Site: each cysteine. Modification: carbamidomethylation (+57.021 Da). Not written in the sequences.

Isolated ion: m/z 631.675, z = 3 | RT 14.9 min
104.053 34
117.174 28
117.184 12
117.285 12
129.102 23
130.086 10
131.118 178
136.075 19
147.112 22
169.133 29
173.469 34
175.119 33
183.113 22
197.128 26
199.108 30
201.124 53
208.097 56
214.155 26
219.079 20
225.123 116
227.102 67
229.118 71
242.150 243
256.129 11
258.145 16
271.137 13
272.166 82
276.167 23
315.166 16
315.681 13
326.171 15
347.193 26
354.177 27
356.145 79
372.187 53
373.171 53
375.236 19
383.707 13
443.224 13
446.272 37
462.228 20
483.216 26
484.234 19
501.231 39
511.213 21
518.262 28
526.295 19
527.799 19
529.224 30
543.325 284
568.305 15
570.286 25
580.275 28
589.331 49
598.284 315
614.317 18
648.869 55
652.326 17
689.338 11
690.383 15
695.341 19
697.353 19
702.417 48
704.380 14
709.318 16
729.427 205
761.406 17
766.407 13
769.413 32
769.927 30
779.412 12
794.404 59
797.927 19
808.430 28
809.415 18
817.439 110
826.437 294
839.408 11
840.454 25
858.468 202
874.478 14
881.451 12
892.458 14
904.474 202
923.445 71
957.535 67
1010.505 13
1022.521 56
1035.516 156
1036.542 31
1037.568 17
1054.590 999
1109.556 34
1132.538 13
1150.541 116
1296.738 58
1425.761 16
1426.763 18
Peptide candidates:
- IQPEEK(+114.04)PVEVSPAVTR	99%
PTMs: a diglycine remnant of ubiquitin on K6 | Calculated monoisotopic mass: 1892.0003 Da | Bond coverage: 13 of 15 | Protein match: Spartin (Spart, Q8R1X6) | Protein positions: 464-479 | Protein's organism: Mus musculus | Precursor neutral mass: 1892.003 Da
Matched peaks: 175.119 y1 | 276.167 y2 | 375.236 y3 | 446.272 y4 | 543.325 y5 | 272.166 y5++ | 315.681 y6++ | 729.427 y7 | 858.468 y8 | 957.535 y9 | 1054.590 y10 | 527.799 y10++ | 1296.738 y11 | 648.869 y11++ | 1425.761 y12 | 826.437 y14++ | 242.150 b2 | 526.295 y5-NH3 | 840.454 y8-H2O | 1037.568 y10-NH3 | 704.380 y12-H2O++ | 817.439 y14-H2O++ | 225.123 b2-NH3 | 214.155 a2 | 169.133 internal PV-CO | 183.113 internal VT-H2O | 197.128 internal PV | 199.108 internal PE-CO | 201.124 internal VT | 227.102 internal PE | 229.118 internal VE | 256.129 internal SPA | 326.171 internal PVE | 354.177 internal EK(+114.04)-H2O | 356.145 internal PEE | 372.187 internal EK(+114.04) | 483.216 internal EEK(+114.04)-H2O | 501.231 internal EEK(+114.04) | 568.305 internal EK(+114.04)PV | 598.284 internal PEEK(+114.04) | 695.341 internal PEEK(+114.04)P | 794.404 internal PEEK(+114.04)PV | 1426.763 y12 13C

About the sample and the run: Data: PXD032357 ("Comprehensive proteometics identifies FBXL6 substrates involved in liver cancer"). This one is from Mus musculus. Conditions of this sample: material: liver tissue; health: hepatocellular carcinoma. Digest: trypsin. Precursors were fragmented using HCD; instrument: Orbitrap Fusion.